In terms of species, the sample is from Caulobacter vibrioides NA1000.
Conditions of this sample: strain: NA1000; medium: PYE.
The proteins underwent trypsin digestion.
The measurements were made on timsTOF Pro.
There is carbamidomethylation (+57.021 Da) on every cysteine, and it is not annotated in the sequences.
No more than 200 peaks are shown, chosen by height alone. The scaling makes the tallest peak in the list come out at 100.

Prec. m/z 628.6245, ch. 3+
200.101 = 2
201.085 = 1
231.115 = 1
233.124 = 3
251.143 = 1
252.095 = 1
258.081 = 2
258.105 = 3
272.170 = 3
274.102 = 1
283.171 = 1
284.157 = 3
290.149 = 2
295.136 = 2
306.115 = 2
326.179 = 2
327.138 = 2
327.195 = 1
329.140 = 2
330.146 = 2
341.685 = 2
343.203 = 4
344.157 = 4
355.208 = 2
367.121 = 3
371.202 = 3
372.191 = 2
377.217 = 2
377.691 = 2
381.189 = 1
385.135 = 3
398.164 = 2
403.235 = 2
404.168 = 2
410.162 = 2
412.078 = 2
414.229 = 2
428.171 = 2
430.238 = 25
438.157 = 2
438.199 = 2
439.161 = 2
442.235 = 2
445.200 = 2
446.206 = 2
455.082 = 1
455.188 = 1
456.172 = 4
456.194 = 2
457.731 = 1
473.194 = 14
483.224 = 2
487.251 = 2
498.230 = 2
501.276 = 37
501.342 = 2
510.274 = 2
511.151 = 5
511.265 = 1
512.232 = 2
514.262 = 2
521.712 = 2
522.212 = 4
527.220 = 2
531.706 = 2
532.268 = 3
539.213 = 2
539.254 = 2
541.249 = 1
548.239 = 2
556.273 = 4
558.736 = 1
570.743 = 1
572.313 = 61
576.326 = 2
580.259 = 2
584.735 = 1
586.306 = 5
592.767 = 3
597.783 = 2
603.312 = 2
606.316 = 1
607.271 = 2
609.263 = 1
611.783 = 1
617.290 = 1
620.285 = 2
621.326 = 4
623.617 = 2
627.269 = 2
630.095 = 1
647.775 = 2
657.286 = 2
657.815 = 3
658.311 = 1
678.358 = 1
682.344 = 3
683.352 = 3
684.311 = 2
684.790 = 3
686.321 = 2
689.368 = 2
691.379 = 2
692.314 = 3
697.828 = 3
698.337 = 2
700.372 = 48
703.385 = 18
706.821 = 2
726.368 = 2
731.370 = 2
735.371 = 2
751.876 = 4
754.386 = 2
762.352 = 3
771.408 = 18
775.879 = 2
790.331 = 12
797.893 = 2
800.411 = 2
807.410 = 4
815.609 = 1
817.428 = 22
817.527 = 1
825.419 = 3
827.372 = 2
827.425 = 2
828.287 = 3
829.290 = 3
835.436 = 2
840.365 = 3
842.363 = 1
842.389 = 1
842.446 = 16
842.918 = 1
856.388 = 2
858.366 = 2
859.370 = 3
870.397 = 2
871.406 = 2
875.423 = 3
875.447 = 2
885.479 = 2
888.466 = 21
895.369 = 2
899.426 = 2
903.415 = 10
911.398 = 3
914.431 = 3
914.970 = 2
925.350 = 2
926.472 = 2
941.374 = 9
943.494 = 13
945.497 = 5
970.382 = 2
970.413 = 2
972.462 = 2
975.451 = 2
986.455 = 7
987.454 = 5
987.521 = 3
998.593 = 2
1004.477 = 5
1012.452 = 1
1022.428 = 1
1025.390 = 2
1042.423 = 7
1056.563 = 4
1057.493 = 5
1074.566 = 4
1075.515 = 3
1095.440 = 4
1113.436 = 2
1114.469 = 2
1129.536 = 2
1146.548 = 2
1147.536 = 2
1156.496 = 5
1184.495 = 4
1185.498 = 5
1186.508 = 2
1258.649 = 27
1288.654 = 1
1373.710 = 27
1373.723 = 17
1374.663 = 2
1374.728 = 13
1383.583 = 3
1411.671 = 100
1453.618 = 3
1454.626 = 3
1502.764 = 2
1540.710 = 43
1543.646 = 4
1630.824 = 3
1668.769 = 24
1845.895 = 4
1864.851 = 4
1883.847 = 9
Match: GSAQEPGYLTAAQAASAPR plus a potassium ion in place of a proton (+37.956 Da), site not determined (strong, 90%)
Explained peaks: 272.170 is y2 +PR; 343.203 is y3 +A; 430.238 is y4 +S; 501.276 is y5 +A; 251.143 is y5²⁺; 572.313 is y6 +A; 700.372 is y7 +Q; 771.408 is y8 +A; 842.446 is y9 +A; 943.494 is y10 +T; 1056.563 is y11 +L; 1373.723 is y14 +PGY; 1540.710 is y15 +E[+37.9559]; 1668.769 is y16 +Q; 870.397 is y17²⁺ +A; 344.157 is b4; 511.151 is b5 +E[+37.9559]; 828.287 is b8 +PGY; 941.374 is b9 +L; 1042.423 is b10 +T; 1184.495 is b12 +AA; 1383.583 is b14 +QA; 1454.626 is b15 +A; 326.179 is y3-NH3; 683.352 is y7-NH3; 341.685 is y7-H2O²⁺; 754.386 is y8-NH3; 377.691 is y8-NH3²⁺; 825.419 is y9-NH3; 926.472 is y10-NH3; 1258.649 is y13-H2O; 678.358 is y14-H2O²⁺; 762.352 is y15-NH3²⁺; 1025.390 is b10-NH3; 1095.440 is b11-H2O; 1156.496 is a12; 1883.847 is prec; 200.101 is int. AQ; 603.312 is int. PGYLTA; 829.290 is b8+i; 1185.498 is b12+i; 1186.508 is b12+2i; 1374.728 is y14+i